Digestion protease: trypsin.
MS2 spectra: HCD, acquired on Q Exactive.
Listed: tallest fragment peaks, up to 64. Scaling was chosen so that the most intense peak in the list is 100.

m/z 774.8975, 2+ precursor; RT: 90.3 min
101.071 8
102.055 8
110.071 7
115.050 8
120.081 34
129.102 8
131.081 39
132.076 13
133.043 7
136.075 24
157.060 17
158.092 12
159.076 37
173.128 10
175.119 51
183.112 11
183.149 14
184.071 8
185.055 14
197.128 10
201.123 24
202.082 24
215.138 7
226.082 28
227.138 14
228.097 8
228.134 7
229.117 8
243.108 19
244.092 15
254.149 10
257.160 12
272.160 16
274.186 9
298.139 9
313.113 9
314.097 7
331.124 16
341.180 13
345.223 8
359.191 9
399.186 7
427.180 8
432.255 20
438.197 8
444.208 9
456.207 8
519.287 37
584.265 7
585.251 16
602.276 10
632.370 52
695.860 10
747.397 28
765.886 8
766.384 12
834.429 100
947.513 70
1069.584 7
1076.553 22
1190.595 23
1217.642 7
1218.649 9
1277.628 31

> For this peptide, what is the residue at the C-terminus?
Residue: arginine (R).

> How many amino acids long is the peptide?
Peptide length = 15 residues.

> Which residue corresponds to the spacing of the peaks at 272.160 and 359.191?
The spacing of 87.031 matches serine (S), whose residue mass is 87.032.

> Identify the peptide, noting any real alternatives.
  SALSNELSDLSSAVR (prob. 0.99)

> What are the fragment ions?
175.119 y1; 274.186 y2; 345.223 y3; 432.255 y4; 519.287 y5; 632.370 y6; 747.397 y7; 834.429 y8; 947.513 y9; 1076.553 y10; 1190.595 y11; 1277.628 y12; 695.860 y13 2+; 159.076 b2; 272.160 b3; 359.191 b4; 602.276 b6; 158.092 y1-NH3; 257.160 y2-NH3; 254.149 b3-H2O; 341.180 b4-H2O; 456.207 b5-NH3; 584.265 b6-H2O; 585.251 b6-NH3; 131.081 a2; 765.886 p-H2O 2+; 766.384 p-NH3 2+; 173.128 int. LS-CO; 183.112 int. LS-H2O; 184.071 int. SN-H2O; 201.123 int. LS; 202.082 int. SN; 226.082 int. NE-H2O; 229.117 int. DL; 244.092 int. NE; 313.113 int. SNE-H2O; 331.124 int. SNE; 444.208 int. LSNE; 102.055 immonium E

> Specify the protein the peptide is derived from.
BMA-UNC-84 (Bma-unc-84, A0A0K0JE69), residues 866 to 880.

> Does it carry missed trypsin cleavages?
Count: 0.

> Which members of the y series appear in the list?
y1, y2, y3, y4, y5, y6, y7, y8, y9, y10, y11, y12 and y13.

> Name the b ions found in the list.
b2, b3, b4 and b6.